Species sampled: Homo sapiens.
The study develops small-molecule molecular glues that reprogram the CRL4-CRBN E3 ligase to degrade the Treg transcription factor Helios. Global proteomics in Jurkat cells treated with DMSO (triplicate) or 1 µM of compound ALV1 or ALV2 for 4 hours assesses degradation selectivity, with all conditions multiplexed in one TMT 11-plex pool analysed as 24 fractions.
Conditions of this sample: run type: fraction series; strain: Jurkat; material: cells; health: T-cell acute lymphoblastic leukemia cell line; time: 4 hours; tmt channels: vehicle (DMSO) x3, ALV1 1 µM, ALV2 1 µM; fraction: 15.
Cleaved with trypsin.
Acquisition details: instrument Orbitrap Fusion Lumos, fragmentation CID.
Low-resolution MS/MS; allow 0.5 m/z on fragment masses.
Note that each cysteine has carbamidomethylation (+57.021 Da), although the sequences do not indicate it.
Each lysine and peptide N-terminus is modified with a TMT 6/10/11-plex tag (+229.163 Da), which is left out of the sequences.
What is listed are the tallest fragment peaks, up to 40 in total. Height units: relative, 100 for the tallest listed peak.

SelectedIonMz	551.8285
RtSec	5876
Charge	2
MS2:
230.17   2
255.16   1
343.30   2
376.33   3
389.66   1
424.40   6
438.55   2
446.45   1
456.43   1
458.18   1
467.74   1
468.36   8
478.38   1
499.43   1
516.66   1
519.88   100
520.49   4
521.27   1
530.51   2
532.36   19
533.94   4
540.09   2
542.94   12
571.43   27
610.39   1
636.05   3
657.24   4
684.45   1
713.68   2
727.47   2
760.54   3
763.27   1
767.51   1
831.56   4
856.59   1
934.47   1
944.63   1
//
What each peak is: 532.36 y4; 760.54 y6; 343.30 b1; 571.43 b3; 831.56 b5; 542.94 parent-H2O(2+)
Possible sequences:
1. LLDLM[Oxidation]PR: 99%
Modified residues: oxidation on M5
Formula: C46[13C]4H88N11[15N]O13S
Intensity explained: 29%
Protein's organism: Homo sapiens
Measured neutral mass: 1101.642 Da
Order not fixed by the main ion series: L2-D3, L4-M5, P6-R7